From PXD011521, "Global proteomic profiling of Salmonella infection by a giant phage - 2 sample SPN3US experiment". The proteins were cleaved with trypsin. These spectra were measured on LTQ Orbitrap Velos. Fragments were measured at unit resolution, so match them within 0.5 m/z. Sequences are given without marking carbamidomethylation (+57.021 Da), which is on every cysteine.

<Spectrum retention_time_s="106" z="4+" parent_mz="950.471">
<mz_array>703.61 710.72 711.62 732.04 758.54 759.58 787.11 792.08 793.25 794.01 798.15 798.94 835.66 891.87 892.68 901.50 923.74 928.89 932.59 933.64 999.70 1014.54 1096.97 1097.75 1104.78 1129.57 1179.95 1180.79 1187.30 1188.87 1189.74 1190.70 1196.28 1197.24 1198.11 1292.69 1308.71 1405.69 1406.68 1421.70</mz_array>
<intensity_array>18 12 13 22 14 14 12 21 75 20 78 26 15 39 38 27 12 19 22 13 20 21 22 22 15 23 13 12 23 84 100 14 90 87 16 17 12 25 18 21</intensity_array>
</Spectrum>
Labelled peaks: y6+ at 798.15; y10+ at 1308.71; y11+ at 1421.70; y20++ at 1188.87; b20++ at 1104.78; b22++ at 1189.74; y11++ or b13++ at 711.62; y20+++ or b14++ at 793.25
Best candidate: RDYASQ(deam)LGASM(ox)PKYLLAPEVAVLLSYFDDQHQR - tentative or RDYASQ(deam)LGASMPKYLLAP(ox)EVAVLLSYFDDQHQR - speculative
Positional isomers that this scan does not fully resolve.
Precursor neutral mass: 3797.855 Da